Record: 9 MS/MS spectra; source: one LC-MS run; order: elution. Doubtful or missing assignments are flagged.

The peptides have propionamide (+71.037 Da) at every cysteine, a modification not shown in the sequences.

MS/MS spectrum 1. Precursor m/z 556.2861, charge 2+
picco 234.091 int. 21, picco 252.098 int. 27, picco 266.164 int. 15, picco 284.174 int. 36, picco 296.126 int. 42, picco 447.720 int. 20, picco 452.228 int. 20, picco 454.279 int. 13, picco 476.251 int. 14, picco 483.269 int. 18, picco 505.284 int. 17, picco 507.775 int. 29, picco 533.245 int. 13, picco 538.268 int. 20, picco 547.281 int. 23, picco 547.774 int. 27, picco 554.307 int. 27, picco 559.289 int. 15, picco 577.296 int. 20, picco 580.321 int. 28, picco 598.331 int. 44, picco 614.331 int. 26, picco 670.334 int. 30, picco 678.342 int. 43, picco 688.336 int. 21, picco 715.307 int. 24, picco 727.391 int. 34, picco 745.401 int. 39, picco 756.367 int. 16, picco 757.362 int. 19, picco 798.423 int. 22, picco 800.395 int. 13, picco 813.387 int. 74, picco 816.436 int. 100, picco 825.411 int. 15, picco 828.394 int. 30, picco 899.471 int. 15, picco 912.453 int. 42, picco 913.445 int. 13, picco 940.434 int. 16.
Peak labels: y2-H2O at 266.164, y2 at 284.174, b3 at 296.126, y4 at 454.279, y10 2+ at 507.775, p-H2O 2+ at 547.281, p-NH3 2+ at 547.774, y6-H2O at 580.321, y6 at 598.331, b8 at 715.307, y7-H2O at 727.391, y7 at 745.401, y8-H2O at 798.423, a9 at 800.395, y8 at 816.436, b9 at 828.394, y9-H2O at 899.471
Peptide call: D(-h2o)PTAFGSGIHK 60% / DPT(-h2o)AFGSGIHK 25%
Protein: Hyaluronan and proteoglycan link protein 1 (HAPLN1, P10915)

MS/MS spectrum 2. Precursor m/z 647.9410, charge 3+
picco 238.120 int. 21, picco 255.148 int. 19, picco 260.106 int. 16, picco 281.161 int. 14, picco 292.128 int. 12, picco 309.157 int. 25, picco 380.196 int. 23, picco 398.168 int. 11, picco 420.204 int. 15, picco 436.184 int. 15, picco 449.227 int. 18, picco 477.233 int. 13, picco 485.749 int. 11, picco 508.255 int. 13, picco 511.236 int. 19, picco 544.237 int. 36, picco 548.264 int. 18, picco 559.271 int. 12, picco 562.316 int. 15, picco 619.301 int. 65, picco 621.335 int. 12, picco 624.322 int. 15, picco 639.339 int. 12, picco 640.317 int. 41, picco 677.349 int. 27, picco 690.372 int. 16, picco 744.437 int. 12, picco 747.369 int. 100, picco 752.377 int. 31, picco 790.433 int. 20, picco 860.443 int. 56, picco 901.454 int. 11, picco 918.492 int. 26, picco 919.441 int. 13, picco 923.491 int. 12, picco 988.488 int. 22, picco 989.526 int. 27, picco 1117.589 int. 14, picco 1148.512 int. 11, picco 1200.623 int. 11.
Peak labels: y2 at 255.148, b2 at 260.106, y4 at 449.227, y5 at 562.316, y7 at 690.372, y10 at 919.441, y13 at 1148.512
Peptide call: MQMQM(ox)QGGDGDGGALGHHV 50% / MQM(ox)QMQGGDGDGGALGHHV 35%
Protein: Septin-2 (SEPTIN2, Q15019)

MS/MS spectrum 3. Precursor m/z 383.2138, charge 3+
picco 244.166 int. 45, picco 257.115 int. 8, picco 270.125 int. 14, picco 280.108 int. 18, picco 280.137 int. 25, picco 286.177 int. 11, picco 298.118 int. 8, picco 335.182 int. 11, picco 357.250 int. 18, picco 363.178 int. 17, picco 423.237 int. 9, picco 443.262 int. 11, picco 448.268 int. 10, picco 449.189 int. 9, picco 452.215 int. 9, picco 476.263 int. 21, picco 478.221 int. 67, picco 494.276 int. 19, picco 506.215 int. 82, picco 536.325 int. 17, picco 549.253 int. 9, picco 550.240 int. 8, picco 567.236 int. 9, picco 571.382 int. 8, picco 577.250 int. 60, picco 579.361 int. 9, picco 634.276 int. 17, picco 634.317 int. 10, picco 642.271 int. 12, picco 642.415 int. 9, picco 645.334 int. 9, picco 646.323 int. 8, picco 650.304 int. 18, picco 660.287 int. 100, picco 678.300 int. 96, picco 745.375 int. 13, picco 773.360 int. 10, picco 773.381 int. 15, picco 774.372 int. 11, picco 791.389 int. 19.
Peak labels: y2 at 244.166, a2 at 270.125, b2-H2O at 280.108, int(ATI) at 286.177, b2 at 298.118, y3 at 357.250, int(HATI) at 423.237, a4 at 478.221, b4 at 506.215, y5 at 571.382, b5 at 577.250, y6 at 642.415, a6 at 650.304, b6-H2O at 660.287, b6 at 678.300, b7-H2O at 773.381, b7 at 791.389
Peptide call: (pyro)-EWAHATIIPK 70%

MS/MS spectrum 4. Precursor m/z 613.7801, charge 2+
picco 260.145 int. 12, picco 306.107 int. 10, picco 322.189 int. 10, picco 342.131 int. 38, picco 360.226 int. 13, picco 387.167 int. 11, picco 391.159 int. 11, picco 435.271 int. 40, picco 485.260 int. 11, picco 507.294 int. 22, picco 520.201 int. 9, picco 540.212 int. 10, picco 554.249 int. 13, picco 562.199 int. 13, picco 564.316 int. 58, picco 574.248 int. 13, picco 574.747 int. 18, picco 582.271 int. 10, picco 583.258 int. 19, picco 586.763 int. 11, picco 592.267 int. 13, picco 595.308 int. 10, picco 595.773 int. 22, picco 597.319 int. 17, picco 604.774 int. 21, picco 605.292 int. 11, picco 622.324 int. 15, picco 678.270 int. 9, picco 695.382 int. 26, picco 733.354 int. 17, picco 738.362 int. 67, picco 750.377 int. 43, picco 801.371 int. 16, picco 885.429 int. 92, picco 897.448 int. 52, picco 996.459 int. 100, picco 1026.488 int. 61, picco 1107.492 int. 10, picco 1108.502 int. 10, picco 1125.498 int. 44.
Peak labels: y2 at 322.189, b3 at 342.131, y3 at 435.271, y8-H2O 2+ at 554.249, int(EE(-h2o)FC) at 562.199, y4 at 564.316, p-H2O 2+ at 604.774, y5 at 738.362, y6 at 885.429, y7 at 996.459, y8-H2O at 1107.492, y8-H2O 13C at 1108.502, y8 at 1125.498
Peptide call: TEE(-h2o)FCEIFR 85%
Modified residues: dehydration on E3; Molecular formula: C55H79N13O17S; Theoretical neutral mass: 1225.5438 Da; Precursor mass error: +1.5 ppm; Protein: CaM kinase-like vesicle-associated protein (CAMKV, Q8NCB2); Stretches of unproven order: F8-R9

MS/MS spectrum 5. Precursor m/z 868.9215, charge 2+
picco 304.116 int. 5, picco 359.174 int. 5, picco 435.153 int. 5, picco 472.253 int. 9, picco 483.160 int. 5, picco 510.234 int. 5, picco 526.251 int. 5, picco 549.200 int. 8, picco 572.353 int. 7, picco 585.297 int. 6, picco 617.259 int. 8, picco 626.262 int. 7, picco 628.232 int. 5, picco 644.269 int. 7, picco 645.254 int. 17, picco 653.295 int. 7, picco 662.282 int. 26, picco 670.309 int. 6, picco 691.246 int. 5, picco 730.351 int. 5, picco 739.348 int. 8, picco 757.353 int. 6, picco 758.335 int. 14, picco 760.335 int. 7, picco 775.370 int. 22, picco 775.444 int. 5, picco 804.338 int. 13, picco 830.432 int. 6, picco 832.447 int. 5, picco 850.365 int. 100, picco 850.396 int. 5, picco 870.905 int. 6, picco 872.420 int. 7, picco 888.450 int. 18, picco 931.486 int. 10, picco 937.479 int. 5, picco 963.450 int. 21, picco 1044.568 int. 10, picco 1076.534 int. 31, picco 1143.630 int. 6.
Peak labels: y6 at 572.353, b6 at 691.246, b7 at 804.338, y8 at 830.432, y9 at 931.486, y10 at 1044.568, y11 at 1143.630
Peptide call: GGCCEVITEEAAAALR as its M+2 isotope 90%
Modified residues: only the fixed ones; Molecular formula: C70H119N21O26S2; Theoretical neutral mass: 1733.8077 Da; Protein: Probable E3 ubiquitin-protein ligase HECTD4 (HECTD4, Q9Y4D8); Stretches of unproven order: G1-E5, A11-R16

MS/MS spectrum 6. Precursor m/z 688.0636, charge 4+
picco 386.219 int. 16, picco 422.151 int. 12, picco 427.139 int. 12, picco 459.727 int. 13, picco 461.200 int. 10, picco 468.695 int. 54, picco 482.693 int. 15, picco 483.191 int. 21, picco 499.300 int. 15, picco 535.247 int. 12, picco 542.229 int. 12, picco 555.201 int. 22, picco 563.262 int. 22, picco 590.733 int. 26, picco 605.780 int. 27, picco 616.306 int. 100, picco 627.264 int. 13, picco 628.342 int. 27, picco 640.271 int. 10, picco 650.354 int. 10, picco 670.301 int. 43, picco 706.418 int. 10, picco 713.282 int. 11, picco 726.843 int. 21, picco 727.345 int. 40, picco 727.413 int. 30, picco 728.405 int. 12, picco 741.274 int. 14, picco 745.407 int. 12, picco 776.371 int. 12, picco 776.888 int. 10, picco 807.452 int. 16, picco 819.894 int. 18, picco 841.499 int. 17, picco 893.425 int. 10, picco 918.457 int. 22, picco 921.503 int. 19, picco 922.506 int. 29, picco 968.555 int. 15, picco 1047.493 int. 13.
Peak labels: b3 at 427.139, y7 2+ at 459.727, b8 2+ at 482.693, b4 at 555.201, b10-H2O 2+ at 590.733, y9 2+ at 605.780, y5 at 616.306, b11-H2O 2+ at 640.271, y10 2+ at 670.301, a5 at 713.282, y11 2+ at 726.843, b5 at 741.274, y12 2+ at 776.371, y13 2+ at 819.894, y14 2+ at 893.425, y7 at 918.457, y8 at 1047.493
Peptide call: DHCQWGS(-h2o)PFSVIEYECKPNETR 85%
Modified residues: dehydration on S7; Molecular formula: C120H173N33O38S2; Theoretical neutral mass: 2748.2061 Da; Precursor mass error: +7.0 ppm; Protein: CB1 cannabinoid receptor-interacting protein 1 (CNRIP1, Q96F85); Stretches of unproven order: D1-C3, G6-P8, C16-K17, P18-R22

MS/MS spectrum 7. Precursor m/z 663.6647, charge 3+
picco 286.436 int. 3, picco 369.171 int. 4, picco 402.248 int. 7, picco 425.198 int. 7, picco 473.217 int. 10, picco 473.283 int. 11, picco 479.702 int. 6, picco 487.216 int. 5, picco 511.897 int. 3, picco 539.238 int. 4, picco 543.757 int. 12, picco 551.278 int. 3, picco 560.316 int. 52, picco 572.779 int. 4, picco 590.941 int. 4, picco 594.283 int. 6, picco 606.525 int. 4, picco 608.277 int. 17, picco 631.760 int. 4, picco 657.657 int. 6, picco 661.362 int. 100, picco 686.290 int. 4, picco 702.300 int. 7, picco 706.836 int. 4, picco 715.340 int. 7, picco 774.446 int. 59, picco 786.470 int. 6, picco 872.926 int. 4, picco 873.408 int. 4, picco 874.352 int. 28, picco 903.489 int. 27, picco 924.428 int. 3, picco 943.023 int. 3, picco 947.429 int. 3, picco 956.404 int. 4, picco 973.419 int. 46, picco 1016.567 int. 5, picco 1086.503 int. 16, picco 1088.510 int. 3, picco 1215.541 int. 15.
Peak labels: y3 at 402.248, b3 at 425.198, y4 at 473.283, b8 2+ at 487.216, b4 at 539.238, b9 2+ at 543.757, y5 at 560.316, b10 2+ at 608.277, p-H2O 3+ at 657.657, y6 at 661.362, b5 at 702.300, b12-NH3 2+ at 706.836, b12 2+ at 715.340, y7 at 774.446, b7 at 874.352, y8 at 903.489, b8-NH3 at 956.404, b8 at 973.419, y9 at 1016.567, b9 at 1086.503, b10 at 1215.541
Peptide call: CLHNYN(deam)GVLEITSALNR 95%
Modified residues: deamidation on N6; Molecular formula: C85H137N25O28S; Theoretical neutral mass: 1987.9786 Da; Precursor mass error: -3.2 ppm; Protein: Ras-specific guanine nucleotide-releasing factor 2 (RASGRF2, O14827); Stretches of unproven order: C1-H3, N6-G7, L15-R17

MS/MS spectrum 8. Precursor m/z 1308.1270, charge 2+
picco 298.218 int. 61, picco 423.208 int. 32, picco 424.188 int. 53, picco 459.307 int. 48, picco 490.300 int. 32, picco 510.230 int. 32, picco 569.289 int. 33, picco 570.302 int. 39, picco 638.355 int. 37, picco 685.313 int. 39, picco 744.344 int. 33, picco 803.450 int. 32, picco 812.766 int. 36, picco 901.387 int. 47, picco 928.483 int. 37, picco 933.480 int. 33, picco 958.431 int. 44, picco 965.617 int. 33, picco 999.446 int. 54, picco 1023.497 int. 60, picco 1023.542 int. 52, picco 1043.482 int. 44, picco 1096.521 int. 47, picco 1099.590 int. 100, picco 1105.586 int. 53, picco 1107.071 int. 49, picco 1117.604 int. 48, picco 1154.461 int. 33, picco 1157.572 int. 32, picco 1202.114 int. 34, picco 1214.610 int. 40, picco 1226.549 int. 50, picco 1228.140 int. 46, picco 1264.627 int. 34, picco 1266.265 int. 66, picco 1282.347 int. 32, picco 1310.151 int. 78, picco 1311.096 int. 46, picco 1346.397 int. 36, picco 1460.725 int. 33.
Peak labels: b3 at 423.208, b4 at 510.230, b6 at 744.344, y7 at 803.450, b9 at 1043.482, y20 2+ at 1096.521, y10 at 1099.590, y11 at 1214.610
Peptide call: FFQSFSDALIDEDPQAALEELTK as its M+1 isotope 35%

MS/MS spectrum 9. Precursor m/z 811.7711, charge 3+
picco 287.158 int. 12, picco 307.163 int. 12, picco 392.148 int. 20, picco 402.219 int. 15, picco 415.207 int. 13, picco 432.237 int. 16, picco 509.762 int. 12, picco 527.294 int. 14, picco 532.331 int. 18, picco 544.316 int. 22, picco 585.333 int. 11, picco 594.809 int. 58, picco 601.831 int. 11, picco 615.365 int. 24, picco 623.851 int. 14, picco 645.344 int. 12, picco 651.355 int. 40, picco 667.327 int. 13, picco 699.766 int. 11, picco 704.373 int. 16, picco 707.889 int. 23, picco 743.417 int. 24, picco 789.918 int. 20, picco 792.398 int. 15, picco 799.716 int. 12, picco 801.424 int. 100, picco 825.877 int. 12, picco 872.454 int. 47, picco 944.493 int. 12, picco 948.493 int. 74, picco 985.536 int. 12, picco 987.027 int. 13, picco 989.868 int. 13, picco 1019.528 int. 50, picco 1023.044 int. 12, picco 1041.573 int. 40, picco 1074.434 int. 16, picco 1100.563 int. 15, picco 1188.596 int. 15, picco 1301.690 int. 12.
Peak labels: y3-NH3 at 402.219, y4 at 532.331, b11 2+ at 594.809, b12 2+ at 651.355, y6 at 704.373, b13 2+ at 707.889, b14 2+ at 743.417, y7 at 801.424, y8 at 948.493, y9 at 1019.528, b11 at 1188.596, b12 at 1301.690
Peptide call: (fo)-LASPIHPDVVMLIAFPGDILMR 20% / LAS(fo)PIHPDVVMLIAFPGDILMR 10%

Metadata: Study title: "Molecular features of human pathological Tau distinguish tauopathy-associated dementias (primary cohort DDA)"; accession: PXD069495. Species of origin: Homo sapiens. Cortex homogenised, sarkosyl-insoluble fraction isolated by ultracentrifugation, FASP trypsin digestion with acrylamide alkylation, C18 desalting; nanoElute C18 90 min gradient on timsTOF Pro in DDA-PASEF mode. Sample conditions: material: cerebral cortex; clinical group: chronic traumatic encephalopathy; extract: sarkosyl-insoluble fraction. The digest was prepared with trypsin. Instrument | timsTOF Pro.